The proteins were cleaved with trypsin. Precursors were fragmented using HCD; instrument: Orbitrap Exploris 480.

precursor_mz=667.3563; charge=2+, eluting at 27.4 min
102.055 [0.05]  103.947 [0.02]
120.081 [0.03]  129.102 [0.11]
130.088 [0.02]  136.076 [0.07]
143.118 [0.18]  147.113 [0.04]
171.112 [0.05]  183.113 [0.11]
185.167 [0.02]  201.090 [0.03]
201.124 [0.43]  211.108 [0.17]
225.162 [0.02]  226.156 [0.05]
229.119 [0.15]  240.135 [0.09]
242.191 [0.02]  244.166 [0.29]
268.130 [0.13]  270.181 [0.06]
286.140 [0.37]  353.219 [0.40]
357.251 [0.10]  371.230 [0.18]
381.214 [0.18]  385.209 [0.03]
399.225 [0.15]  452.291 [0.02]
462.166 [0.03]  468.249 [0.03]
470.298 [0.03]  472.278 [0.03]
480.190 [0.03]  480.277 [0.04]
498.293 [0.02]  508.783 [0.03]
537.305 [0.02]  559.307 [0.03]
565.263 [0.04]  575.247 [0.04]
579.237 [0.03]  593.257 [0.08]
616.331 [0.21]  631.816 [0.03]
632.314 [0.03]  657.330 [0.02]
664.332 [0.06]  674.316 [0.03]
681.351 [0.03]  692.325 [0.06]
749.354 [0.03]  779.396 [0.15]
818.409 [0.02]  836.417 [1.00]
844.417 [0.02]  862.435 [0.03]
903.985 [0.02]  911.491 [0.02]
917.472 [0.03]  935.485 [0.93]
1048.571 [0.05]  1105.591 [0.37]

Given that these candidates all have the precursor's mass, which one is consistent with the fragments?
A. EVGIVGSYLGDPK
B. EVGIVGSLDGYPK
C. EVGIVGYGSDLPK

Option C, EVGIVGYGSDLPK. b and y ions matched in the spectrum: 12 for A, 12 for B and 17 for C.

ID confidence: near certain
Ions assigned:
| m/z | ion |
|---|---|
| 147.113 | y1 |
| 244.166 | y2 |
| 357.251 | y3 |
| 472.278 | y4 |
| 559.307 | y5 |
| 616.331 | y6 |
| 779.396 | y7 |
| 836.417 | y8 |
| 935.485 | y9 |
| 468.249 | y9++ |
| 1048.571 | y10 |
| 1105.591 | y11 |
| 229.119 | b2 |
| 286.140 | b3 |
| 399.225 | b4 |
| 498.293 | b5 |
| 862.435 | b9 |
| 129.102 | y1-H2O |
| 130.088 | y1-NH3 |
| 226.156 | y2-H2O |
| 818.409 | y8-H2O |
| 917.472 | y9-H2O |
| 211.108 | b2-H2O |
| 268.130 | b3-H2O |
| 381.214 | b4-H2O |
| 537.305 | b6-H2O |
| 844.417 | b9-H2O |
| 102.055 | a1 |
| 201.124 | a2 |
| 371.230 | a4 |
| 470.298 | a5 |
| 143.118 | internal-GI-CO |
| 171.112 | internal-GI |
| 270.181 | internal-VGI |
| 136.076 | Imm-Y |